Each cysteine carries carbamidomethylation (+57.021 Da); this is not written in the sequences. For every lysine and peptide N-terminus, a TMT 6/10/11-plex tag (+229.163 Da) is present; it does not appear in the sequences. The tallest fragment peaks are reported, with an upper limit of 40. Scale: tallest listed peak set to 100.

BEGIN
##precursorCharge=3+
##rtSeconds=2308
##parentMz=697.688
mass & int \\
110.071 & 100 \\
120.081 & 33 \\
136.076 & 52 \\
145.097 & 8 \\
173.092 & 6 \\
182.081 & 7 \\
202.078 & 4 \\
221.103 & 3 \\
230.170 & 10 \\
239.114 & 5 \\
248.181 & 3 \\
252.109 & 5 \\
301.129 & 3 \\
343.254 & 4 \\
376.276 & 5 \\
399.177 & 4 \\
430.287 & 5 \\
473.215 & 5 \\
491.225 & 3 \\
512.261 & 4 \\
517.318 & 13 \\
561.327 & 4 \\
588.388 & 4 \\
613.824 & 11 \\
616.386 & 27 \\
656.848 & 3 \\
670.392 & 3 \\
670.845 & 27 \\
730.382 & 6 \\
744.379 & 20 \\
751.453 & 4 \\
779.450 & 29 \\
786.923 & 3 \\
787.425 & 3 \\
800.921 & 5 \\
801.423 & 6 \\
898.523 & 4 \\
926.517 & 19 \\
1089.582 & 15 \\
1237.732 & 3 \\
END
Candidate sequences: {"LSSVYFYHNFIHTAY": "99%"}
Mods: only the fixed ones; Matched intensity: 92%; Bonds covered: 12 of 14; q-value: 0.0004; Order not fixed by the main ion series: H12-A14
Peak annotations:
y1: 182.081
y4: 491.225
b1: 343.254
b2: 430.287
b3: 517.318
b4: 616.386
b5: 779.450
b6: 926.517
b7: 1089.582
b8++: 613.824
b9++: 670.845
b10++: 744.379
b11++: 800.921
y4-H2O: 473.215
a4: 588.388
a5: 751.453
a6: 898.523
TA-CO internal: 145.097
TA internal: 173.092
HT-H2O internal: 221.103
HT internal: 239.114
HN internal: 252.109
YH internal: 301.129
HNF internal: 399.177
HNFI internal: 512.261
H immonium: 110.071
F immonium: 120.081
Y immonium: 136.076
cleaved tag: 230.170
b11++ iso1: 801.423

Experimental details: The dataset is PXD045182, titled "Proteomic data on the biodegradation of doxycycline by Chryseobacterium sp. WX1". The sample under study is from Chryseobacterium sp. P567. Conditions of this sample: strain: WX1; material: cells; time: 24 h; medium: doxycycline degradation medium. Protein digestion was performed with trypsin. Setup: Orbitrap Exploris 480, HCD.